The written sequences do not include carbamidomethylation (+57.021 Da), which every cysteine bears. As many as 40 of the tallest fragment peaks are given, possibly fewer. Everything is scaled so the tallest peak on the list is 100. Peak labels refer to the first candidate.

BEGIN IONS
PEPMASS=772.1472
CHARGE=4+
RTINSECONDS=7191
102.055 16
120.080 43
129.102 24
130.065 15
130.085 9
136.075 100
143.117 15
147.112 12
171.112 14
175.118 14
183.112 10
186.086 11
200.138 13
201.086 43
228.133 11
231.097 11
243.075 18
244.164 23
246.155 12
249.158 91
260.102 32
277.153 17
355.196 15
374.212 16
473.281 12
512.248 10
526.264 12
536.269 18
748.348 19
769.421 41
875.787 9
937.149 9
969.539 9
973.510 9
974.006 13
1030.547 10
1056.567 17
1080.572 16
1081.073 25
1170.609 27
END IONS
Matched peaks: 147.112 is y1+ +K, 536.269 is y4+ +PYE, 1080.572 is y18++, 937.149 is y24+++, 277.153 is b2+ +YI, 129.102 is y1-H2O+, 130.085 is y1-NH3+, 249.158 is a2+, 102.055 is imm E, 120.080 is imm F, 136.075 is imm Y, 1081.073 is y18++ M+1
Rank 1: YIGQGFM[+15.9949]ITLSHTNRLPVTIQYPYEK
Probability correct: 60%
Other possibilities: other - 40%
Measured neutral mass: 3084.560 Da

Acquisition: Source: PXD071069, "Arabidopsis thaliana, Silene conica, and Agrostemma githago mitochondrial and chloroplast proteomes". Sample details: organism: Arabidopsis thaliana; strain: Col-0; material: purified chloroplasts from rosette leaves; time: about 9 weeks after sowing; medium: potting mix, short day (10 h light); extract: PreOmics iST lysis, S-trap tryptic digest. Protease: trypsin. Instrument: Q Exactive HF (fragmentation by HCD).